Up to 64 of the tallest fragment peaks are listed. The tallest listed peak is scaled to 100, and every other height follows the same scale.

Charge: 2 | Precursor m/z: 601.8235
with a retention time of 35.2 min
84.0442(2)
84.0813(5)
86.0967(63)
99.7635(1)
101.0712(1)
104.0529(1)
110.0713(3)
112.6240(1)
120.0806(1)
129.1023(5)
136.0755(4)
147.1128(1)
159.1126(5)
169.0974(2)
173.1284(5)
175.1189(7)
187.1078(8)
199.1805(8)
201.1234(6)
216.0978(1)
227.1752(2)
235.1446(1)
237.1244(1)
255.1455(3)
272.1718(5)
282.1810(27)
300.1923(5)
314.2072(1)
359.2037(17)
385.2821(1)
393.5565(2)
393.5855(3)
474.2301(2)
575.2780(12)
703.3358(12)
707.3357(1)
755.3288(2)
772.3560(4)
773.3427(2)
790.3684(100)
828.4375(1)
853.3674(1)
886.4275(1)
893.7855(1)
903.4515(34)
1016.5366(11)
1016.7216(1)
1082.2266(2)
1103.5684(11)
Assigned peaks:
175.12	y1
272.17	y2
359.20	y3
474.23	y4
575.28	y5
703.34	y6
790.37	y7
903.45	y8
1016.54	y9
1103.57	y10
187.11	b2
300.19	b3
255.15	y2-NH3
772.36	y7-H2O
773.34	y7-NH3
886.43	y8-NH3
169.10	b2-H2O
282.18	b3-H2O
159.11	a2
173.13	int SL-CO
199.18	int LI-CO
201.12	int SL
216.10	int SQ
227.18	int LI
314.21	int SLI
84.04	immonium Q-NH3
86.10	immonium L/I
101.07	immonium Q
Call: VSLISQTDSPR
Match confidence: 99%
Precursor mass error: +1.8 ppm
Intensity explained: 90%
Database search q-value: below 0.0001
Observed mass: 1201.632 Da
Order not shown by the fragments: none

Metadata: Source organism: Schistosoma mansoni. The sample: material: esophageal fragment; time: adult, 45 days after mouse infection. Enzymatic digestion was performed using trypsin.